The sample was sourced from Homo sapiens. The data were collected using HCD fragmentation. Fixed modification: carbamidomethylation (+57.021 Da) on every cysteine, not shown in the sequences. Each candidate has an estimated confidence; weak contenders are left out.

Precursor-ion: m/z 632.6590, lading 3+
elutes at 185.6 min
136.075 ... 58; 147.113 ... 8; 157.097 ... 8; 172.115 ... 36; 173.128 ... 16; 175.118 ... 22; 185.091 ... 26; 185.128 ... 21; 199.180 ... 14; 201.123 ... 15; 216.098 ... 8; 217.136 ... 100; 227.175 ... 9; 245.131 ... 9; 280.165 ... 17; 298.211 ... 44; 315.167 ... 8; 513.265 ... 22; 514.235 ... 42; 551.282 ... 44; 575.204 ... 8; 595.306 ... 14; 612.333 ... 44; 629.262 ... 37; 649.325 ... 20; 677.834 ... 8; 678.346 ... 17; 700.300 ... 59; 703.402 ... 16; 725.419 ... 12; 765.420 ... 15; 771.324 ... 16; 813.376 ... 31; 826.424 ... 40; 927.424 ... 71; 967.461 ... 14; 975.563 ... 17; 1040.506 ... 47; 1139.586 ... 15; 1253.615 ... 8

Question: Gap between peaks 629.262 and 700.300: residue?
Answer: The match is alanine (A): gap 71.038, residue mass 71.037.

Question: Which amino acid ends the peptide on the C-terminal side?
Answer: Arginine, R.

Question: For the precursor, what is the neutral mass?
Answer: It comes to 1894.955 Da, via (m/z − 1.00728) × 3.

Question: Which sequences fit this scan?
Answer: MLPSITNVINLADSHDR
Confidence: 99%

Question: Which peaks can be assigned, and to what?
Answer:
m/z 175.118: y1
m/z 514.235: y4
m/z 629.262: y5
m/z 700.300: y6
m/z 813.376: y7
m/z 927.424: y8
m/z 1040.506: y9
m/z 1139.586: y10
m/z 1253.615: y11
m/z 677.834: y12 2+
m/z 826.424: y15 2+
m/z 551.282: y15 3+
m/z 245.131: b2
m/z 217.136: a2
m/z 157.097: int. PS-CO
m/z 173.128: int. SI-CO
m/z 185.091: int. PS
m/z 185.128: int. LA
m/z 201.123: int. SI
m/z 216.098: int. TN
m/z 315.167: int. TNV
m/z 513.265: int. PSITN
m/z 612.333: int. PSITNV